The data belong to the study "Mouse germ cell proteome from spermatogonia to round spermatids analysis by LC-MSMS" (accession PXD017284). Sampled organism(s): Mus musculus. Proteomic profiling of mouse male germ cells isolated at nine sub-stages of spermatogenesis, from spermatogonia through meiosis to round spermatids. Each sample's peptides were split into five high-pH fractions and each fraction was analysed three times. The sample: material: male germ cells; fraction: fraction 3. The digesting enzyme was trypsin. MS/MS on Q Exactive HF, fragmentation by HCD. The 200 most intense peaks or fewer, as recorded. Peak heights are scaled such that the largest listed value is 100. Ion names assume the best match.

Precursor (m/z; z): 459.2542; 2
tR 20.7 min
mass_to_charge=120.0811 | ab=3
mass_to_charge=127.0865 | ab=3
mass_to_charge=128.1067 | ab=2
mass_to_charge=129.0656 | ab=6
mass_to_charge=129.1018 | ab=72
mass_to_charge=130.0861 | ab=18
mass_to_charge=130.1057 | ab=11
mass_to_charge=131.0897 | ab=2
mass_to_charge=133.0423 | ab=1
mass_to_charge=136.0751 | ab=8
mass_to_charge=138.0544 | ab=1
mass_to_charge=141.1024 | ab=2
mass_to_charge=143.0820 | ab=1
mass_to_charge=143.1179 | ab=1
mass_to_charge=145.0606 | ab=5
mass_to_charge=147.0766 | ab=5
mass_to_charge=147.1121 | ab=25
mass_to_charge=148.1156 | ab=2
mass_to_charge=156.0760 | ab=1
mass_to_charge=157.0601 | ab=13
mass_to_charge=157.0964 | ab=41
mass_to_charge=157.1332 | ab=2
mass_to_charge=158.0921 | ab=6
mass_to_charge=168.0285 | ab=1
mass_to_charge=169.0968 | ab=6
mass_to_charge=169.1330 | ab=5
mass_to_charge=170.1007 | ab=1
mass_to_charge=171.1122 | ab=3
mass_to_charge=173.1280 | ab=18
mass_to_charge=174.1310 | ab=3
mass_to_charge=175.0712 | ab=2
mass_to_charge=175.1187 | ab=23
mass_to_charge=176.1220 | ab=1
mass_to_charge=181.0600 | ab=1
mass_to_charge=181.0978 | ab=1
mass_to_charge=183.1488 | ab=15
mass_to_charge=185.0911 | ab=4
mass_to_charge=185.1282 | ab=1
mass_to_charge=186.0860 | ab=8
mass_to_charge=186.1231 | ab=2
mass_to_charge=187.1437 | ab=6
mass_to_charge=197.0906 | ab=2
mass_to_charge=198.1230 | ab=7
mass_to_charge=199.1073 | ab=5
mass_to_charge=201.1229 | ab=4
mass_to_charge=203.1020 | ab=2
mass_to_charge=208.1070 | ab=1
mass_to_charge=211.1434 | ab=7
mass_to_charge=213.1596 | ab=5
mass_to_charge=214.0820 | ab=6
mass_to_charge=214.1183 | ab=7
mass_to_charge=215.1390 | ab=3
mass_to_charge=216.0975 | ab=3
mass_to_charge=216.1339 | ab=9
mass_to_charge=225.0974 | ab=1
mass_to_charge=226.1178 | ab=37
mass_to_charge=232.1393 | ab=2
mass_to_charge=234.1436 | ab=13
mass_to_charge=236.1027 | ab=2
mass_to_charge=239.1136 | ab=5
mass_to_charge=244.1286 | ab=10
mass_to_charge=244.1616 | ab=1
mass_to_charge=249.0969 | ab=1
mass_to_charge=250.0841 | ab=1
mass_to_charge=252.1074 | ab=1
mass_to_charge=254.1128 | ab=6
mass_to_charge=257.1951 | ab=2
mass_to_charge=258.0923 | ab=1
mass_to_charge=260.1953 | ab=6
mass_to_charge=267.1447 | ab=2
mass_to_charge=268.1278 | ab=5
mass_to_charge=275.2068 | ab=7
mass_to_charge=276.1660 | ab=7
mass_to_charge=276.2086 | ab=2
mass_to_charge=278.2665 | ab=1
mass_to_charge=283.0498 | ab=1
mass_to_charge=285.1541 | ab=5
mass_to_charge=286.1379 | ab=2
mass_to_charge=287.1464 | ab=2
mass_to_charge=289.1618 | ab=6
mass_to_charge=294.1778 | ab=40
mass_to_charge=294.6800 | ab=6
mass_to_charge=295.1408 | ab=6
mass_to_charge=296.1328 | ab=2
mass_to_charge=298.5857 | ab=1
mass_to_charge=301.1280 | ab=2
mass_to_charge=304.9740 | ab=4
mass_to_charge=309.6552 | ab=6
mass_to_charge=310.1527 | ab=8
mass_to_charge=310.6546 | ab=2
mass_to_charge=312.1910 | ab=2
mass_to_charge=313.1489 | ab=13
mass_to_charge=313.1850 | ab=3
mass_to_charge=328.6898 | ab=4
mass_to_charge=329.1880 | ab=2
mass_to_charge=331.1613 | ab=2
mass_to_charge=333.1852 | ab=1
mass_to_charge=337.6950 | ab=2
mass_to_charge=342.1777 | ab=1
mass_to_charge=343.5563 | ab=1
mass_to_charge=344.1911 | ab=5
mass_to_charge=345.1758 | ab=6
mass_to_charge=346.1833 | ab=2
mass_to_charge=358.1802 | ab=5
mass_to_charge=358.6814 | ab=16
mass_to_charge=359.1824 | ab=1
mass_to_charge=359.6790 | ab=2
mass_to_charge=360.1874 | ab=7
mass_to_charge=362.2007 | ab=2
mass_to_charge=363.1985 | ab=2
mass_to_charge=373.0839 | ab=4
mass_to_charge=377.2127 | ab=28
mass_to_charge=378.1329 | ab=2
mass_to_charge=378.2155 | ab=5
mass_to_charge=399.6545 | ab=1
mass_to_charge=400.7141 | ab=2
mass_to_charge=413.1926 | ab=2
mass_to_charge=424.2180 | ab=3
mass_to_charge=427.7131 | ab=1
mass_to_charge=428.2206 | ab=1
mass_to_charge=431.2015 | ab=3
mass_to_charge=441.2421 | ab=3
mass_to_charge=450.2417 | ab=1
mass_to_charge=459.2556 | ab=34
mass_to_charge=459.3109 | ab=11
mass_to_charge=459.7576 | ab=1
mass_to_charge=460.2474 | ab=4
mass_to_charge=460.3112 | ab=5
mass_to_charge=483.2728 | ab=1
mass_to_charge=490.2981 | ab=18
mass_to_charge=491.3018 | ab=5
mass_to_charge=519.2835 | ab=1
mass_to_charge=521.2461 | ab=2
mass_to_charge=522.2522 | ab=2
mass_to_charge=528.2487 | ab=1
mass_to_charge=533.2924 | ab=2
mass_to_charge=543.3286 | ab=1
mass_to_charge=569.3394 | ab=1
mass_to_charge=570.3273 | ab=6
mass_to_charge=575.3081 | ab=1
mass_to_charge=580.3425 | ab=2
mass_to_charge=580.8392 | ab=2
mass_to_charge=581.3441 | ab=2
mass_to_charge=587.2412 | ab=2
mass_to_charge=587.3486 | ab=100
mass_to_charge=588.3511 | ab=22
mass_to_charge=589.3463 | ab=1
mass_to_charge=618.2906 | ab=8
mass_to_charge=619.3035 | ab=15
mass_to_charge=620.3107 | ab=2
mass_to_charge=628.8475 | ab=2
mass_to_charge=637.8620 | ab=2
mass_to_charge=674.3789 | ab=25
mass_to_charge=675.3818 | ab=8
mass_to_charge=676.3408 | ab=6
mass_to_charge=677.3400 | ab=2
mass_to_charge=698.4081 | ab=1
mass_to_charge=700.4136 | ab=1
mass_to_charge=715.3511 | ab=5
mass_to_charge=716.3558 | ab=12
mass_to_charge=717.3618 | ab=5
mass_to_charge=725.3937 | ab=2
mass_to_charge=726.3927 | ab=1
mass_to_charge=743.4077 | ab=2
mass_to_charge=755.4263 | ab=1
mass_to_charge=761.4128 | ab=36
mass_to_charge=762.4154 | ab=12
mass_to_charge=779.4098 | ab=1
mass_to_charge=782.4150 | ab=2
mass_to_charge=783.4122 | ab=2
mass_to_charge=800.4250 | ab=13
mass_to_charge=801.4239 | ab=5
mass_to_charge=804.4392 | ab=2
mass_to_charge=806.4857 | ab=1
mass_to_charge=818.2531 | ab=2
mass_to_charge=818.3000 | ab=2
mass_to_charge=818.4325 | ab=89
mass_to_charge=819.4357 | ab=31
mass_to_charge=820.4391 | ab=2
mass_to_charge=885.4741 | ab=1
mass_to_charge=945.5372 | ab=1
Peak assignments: 129.10 = a2 | 130.11 = a2 iso1 | 145.06 = int. GS | 147.08 = int. SS-28 | 157.06 = int. SS-18 | 157.10 = b2 | 158.09 = y1-17 | 175.07 = int. SS | 175.12 = y1 | 176.12 = y1 iso1 | 183.15 = int. PI-28 | 185.09 = int. SP | 187.14 = int. IT-28 | 203.10 = int. TT | 211.14 = int. PI | 215.14 = int. IT | 216.13 = a3 | 226.12 = b3-18 | 244.13 = b3 | 276.17 = y2 | 294.18 = y5(2+) | 294.68 = y5(2+) iso1 | 312.19 = int. PIT | 313.15 = b4-18 | 328.69 = y6-18(2+) | 329.19 = y6-18(2+) iso1 | 331.16 = b4 | 337.70 = y6(2+) | 360.19 = y3-17 | 377.21 = y3 | 378.22 = y3 iso1 | 400.71 = y8-18(2+) | 459.26 = p(2+) | 459.76 = p(2+) iso1 | 490.30 = y4 | 491.30 = y4 iso1 | 569.34 = y5-18 | 570.33 = y5-17 | 587.35 = y5 | 588.35 = y5 iso1 | 674.38 = y6 | 675.38 = y6 iso1 | 743.41 = y7-18 | 761.41 = y7 | 762.42 = y7 iso1 | 800.43 = y8-18 | 801.42 = y8-18 iso1 | 818.43 = y8 | 819.44 = y8 iso1 | 820.44 = y8 iso2
Candidates:
1) VGSSPITTR, probability 99%
Molecular formula: C38H68N12O14
Backbone bonds with an ion: 8 of 8
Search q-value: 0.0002
Stretches of unproven order: none